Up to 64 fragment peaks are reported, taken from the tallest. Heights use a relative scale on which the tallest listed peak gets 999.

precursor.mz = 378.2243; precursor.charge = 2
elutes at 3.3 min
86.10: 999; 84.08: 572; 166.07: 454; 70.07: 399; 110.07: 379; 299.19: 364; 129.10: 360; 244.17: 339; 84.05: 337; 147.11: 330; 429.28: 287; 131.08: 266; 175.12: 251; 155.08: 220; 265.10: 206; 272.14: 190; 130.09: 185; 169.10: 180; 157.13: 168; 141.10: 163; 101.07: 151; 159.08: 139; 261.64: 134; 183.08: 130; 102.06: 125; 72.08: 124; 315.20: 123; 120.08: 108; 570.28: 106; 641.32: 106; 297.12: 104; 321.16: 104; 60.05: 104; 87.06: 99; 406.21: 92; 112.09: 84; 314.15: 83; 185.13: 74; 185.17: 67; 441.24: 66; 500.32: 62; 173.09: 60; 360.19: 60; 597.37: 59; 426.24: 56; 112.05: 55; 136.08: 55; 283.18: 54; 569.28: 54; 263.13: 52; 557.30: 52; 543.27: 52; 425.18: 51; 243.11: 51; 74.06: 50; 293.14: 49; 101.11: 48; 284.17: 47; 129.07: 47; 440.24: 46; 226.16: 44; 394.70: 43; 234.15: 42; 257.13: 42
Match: KPSQAPK (50%); else other (50%)
Observed mass: 754.434 Da
What each peak is: S immonium at 60.05, P immonium at 70.07, Q-NH3 immonium at 84.05, K-NH3 immonium at 84.08, Q immonium at 101.07, a1 at 101.11, y1-H2O at 129.10, y1-NH3 at 130.09, y1 at 147.11, b2 at 226.16, y2 at 244.17, y3 at 315.20, y4-NH3 at 426.24, b4 at 441.24

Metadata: Sampled organism(s): Homo sapiens. Sample conditions: time: 1 h; method: label-free. The proteins underwent trypsin digestion. Fragmented by HCD.